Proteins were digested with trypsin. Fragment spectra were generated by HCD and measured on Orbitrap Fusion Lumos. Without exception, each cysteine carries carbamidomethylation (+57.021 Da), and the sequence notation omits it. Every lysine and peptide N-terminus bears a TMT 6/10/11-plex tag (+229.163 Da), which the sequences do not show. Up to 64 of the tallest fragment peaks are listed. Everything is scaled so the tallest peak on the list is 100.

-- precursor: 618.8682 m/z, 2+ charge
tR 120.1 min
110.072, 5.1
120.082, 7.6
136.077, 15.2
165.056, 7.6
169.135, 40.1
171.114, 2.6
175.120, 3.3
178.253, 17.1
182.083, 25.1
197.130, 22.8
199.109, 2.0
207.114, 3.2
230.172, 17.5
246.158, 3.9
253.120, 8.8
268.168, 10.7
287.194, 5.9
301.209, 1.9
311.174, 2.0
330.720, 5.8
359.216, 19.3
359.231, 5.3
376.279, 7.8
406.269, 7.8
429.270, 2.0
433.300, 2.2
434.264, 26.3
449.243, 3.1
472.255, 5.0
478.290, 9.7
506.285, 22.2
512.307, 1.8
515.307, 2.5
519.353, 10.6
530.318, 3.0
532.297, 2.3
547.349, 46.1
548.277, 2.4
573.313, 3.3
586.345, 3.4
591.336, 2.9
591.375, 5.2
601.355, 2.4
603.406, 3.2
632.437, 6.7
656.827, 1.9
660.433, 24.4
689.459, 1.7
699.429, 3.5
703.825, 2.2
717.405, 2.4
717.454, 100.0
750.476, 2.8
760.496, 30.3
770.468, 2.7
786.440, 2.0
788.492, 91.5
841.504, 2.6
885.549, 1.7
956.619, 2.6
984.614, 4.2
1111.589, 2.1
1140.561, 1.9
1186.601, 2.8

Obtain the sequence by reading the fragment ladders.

Neutral mass 1235.722 Da (precursor m/z 618.8682, 2+).

The y-ion series, read from the C-terminus, with a start of 19.018 (water plus a proton):
y1 182.083: +163.065 = Y
y2 253.120: +71.037 = A
y4 449.243: +196.123 = a gap that fits P + V (order open)
Remaining mass between the last y ion and MH+: 787.49 = an unread stretch

b ladder as read from the N-terminus, with a proton (1.007) as the base:
b1 287.194: +286.187 = G with the terminal +229.16
b2 434.264: +147.070 = F
b3 547.349: +113.085 = L/I
b4 660.433: +113.084 = L/I
b5 717.454: +57.021 = G
b6 788.492: +71.038 = A
b7 885.549: +97.057 = P
b8 984.614: +99.065 = V
Delta mass, final b ion to full peptide (MH+ minus water): 234.10 = a gap that fits A + Y, or F + S, or H + P (order open)

With a calculated mass of 1235.712 Da, GFLLGAPVAY is the matched peptide. Note that the steps do not separate L from I.

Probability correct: 99%
Peak assignments: y1 +Y at 182.08, y2 +A at 253.12, y4 +PV at 449.24, b1 +G at 287.19, b2 +F at 434.26, b3 +L at 547.35, b4 +L at 660.43, b5 +G at 717.45, b6 +A at 788.49, b7 +P at 885.55, b8 +V at 984.61, a2 at 406.27, a3 at 519.35, a4 at 632.44, a5 at 689.46, a6 at 760.50, a8 at 956.62, int(PV-CO) at 169.14, int(LG) at 171.11, int(PV) at 197.13, int(APV) at 268.17, immonium F at 120.08, immonium Y at 136.08, whole tag at 230.17